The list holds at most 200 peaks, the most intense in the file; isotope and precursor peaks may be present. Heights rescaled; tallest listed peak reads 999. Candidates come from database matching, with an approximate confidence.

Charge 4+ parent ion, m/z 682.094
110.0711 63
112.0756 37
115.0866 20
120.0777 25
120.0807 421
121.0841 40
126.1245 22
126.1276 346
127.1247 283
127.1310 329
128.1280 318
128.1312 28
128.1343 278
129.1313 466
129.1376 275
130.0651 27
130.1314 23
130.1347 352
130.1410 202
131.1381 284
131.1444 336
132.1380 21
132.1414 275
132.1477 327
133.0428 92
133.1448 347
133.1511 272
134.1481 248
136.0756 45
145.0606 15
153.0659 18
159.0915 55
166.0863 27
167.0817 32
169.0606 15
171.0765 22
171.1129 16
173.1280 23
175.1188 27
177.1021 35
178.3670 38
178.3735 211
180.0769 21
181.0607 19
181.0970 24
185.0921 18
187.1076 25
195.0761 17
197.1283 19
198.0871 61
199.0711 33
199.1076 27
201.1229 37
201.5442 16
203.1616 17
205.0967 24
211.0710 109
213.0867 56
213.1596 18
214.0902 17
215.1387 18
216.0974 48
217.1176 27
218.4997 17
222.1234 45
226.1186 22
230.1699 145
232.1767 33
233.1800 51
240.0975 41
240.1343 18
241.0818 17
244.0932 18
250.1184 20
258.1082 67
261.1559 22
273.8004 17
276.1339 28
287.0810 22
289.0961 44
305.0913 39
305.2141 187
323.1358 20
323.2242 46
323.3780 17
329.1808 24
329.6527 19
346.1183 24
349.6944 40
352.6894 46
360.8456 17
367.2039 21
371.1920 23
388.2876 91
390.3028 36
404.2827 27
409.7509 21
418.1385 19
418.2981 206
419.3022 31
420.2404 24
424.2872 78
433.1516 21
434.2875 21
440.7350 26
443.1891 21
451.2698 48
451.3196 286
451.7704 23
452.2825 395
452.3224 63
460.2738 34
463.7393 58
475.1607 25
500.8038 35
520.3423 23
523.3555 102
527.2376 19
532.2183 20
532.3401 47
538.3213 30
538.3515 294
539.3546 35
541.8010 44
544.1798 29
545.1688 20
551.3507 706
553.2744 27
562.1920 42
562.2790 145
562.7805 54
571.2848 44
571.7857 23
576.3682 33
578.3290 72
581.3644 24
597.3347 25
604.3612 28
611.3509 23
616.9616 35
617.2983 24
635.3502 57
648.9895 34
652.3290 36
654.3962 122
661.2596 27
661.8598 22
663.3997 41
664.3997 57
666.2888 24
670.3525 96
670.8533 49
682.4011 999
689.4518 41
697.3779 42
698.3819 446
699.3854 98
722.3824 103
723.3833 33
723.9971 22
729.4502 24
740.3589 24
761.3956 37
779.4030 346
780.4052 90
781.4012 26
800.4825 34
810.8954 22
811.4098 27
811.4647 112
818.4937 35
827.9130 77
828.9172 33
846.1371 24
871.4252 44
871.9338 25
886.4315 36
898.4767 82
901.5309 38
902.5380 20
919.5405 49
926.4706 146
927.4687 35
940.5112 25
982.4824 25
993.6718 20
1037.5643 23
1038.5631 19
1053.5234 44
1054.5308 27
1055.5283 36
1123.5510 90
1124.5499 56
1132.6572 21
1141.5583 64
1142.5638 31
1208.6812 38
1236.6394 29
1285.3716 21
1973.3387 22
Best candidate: [TMTpro]-LC[Carbamidomethyl]GSGFQSIVSGC[Carbamidomethyl]QEIC[Carbamidomethyl]SK[TMTpro] (confidence 99%)
Bond coverage: 12 of 18
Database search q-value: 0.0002
Source protein: 3-ketoacyl-CoA thiolase, mitochondrial (Acaa2, Q8BWT1)
Protein positions: 91-109
Neutral mass: 2724.347 Da
Stretches of unproven order: Q7-S8, I9-Q14
Peak identities: 129.1313 (reporter ion), 698.3819 (y3), 120.0807 (imm. F), 130.1347 (reporter ion), 133.1448 (reporter ion), 126.1276 (reporter ion), 779.4030 (b5), 131.1444 (reporter ion), 127.1310 (reporter ion), 132.1477 (reporter ion), 128.1280 (reporter ion), 538.3515 (y2), 451.3196 (y1), 131.1381 (reporter ion), 127.1247 (reporter ion), 128.1343 (reporter ion), 129.1376 (reporter ion), 132.1414 (reporter ion), 133.1511 (reporter ion), 134.1481 (reporter ion), 418.2981 (b1), 130.1410 (reporter ion), 305.2141 (tag ion), 926.4706 (b6), 811.4647 (y4), 722.3824 (b4), 699.3854 (y3 iso1), 133.0428 (imm. C(cam)), 780.4052 (b5 iso1), 1123.5510 (b8-H2O), 898.4767 (a6), 827.9130 (y12-NH3 2+), 578.3290 (b2), 1141.5583 (b8), 452.3224 (y1 iso1), 635.3502 (b3), 1124.5499 (b8-H2O iso1), 349.6944 (y3 2+), 121.0841 (imm. F iso1), 305.0913 (int(C[Carbamidomethyl]GS)), 761.3956 (b5-H2O), 390.3028 (a1), 539.3546 (y2 iso1), 927.4687 (b6 iso1), 723.3833 (b4 iso1), 419.3022 (b1 iso1), 1142.5638 (b8 iso1), 1236.6394 (b9-H2O), 128.1312 (reporter ion), 940.5112 (y5), 475.1607 (int(GC[Carbamidomethyl]QE)), 346.1183 (int(GC[Carbamidomethyl]Q)), 329.1808 (int(QSI)), 371.1920 (int(QEI)), 520.3423 (y2-H2O), 130.1314 (reporter ion), 126.1245 (reporter ion), 287.0810 (int(C[Carbamidomethyl]GS-H2O)), 433.1516 (int(SGC[Carbamidomethyl]Q)), 132.1380 (reporter ion), 418.1385 (int(C[Carbamidomethyl]QE))

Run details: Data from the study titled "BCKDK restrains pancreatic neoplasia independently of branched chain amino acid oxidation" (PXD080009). Sampled organism(s): Mus musculus. Recorded for this sample: material: pancreas tissue; extract: phosphopeptide enrichment (Fe-NTA). The enzyme used for digestion was trypsin. Instrument and fragmentation method: Orbitrap Fusion Lumos, HCD.